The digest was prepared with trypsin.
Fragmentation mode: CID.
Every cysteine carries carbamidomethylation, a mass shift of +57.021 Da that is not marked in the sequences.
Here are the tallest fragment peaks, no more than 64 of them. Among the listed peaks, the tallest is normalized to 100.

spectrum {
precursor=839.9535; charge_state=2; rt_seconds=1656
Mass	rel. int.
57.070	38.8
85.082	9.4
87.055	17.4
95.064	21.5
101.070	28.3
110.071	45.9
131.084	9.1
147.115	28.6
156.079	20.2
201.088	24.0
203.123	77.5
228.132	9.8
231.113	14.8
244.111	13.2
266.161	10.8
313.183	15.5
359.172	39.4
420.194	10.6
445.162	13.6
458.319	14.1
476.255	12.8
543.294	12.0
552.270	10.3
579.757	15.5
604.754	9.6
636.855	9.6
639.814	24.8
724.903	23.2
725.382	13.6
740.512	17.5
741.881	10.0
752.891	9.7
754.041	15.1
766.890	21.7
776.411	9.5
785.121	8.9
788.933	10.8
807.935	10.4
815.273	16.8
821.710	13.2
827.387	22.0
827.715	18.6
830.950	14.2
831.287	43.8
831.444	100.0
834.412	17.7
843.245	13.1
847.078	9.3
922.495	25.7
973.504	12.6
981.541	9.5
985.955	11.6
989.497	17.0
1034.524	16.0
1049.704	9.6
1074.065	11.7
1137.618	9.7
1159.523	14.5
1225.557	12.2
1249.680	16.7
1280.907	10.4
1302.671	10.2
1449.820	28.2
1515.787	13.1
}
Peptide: unassigned
Observed mass: 1677.892 Da